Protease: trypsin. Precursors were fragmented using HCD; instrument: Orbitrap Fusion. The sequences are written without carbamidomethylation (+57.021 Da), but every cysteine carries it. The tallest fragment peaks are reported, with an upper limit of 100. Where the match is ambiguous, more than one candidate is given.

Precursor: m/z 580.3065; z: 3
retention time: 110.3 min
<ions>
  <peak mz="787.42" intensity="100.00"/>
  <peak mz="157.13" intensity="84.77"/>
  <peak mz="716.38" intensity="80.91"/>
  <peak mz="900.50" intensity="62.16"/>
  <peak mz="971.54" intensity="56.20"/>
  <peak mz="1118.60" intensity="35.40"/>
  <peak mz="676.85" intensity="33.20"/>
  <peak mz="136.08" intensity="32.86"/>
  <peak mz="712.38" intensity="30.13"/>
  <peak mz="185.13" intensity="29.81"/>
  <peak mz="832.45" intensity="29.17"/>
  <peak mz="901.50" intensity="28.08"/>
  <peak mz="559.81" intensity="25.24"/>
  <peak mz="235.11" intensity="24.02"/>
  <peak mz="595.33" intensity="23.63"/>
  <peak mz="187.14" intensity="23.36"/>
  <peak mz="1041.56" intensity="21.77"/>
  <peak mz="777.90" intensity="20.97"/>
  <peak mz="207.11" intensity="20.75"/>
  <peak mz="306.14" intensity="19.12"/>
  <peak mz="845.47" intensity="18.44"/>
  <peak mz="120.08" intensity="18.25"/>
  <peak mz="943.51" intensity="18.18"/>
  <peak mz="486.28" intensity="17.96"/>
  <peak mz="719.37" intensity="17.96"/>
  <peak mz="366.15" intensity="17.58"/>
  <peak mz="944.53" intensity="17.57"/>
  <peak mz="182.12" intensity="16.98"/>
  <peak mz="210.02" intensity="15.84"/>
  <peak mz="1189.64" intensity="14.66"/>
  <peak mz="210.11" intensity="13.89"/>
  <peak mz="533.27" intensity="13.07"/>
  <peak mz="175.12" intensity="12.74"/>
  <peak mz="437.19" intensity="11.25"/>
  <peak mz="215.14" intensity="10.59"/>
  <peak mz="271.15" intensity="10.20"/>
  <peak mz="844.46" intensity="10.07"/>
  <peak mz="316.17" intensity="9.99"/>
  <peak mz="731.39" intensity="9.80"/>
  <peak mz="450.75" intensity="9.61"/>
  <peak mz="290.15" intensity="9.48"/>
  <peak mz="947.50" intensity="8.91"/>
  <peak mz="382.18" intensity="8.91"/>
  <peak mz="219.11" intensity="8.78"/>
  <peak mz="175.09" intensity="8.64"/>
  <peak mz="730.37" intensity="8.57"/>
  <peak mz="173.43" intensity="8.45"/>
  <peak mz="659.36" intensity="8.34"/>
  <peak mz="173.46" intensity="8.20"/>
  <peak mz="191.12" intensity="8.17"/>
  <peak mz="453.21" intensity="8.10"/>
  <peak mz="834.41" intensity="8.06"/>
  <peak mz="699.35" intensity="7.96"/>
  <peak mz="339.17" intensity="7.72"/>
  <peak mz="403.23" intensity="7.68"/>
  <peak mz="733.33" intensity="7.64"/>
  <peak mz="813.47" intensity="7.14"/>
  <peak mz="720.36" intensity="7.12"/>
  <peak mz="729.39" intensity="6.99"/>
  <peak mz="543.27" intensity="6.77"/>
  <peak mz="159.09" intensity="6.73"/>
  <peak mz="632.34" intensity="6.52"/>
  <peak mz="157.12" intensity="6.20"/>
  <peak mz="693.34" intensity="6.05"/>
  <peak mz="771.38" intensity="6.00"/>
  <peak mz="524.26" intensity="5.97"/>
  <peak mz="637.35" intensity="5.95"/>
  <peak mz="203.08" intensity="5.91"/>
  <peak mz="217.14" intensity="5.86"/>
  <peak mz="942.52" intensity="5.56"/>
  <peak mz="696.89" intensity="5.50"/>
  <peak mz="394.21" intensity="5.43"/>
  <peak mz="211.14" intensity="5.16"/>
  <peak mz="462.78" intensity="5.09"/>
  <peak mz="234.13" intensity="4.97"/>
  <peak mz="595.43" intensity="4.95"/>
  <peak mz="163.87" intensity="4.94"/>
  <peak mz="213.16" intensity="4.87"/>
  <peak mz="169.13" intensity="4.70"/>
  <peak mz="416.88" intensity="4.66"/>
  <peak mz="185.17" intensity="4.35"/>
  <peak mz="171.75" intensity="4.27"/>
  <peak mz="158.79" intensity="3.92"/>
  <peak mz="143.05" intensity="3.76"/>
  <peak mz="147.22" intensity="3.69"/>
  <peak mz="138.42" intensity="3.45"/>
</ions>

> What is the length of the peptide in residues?
Length: 16 residues.

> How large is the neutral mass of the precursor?
1737.898 Da, where the mass equals 3 times (m/z − 1.00728).

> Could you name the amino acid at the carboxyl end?
It is arginine (R).

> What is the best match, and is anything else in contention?
ALMAYAFALAGNQNKR [confident]

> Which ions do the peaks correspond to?
imm(F) (120.08) | imm(Y) (136.08) | a2 (157.13) | internal MA-CO (175.09) | y1 (175.12) | b2 (185.13) | internal AF-CO (191.12) | internal MA (203.08) | internal AY-CO (207.11) | internal AF (219.11) | internal AY (235.11) | internal AFA (290.15) | internal AYA (306.14) | b3 (316.17) | internal MAY (366.15) | internal YAF (382.18) | y7(2+) (394.21) | internal MAYA (437.19) | y8(2+) (450.75) | internal AYAF (453.21) | y9(2+) (486.28) | y10(2+) (559.81) | y11(2+) (595.33) | y5 (659.36) | y12(2+) (676.85) | y6-NH3 (699.35) | y13(2+) (712.38) | y6 (716.38) | y14(2+) (777.90) | y7 (787.42) | y8 (900.50) | y9 (971.54) | y10 (1118.60) | y11 (1189.64)

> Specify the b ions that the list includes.
b2 and b3.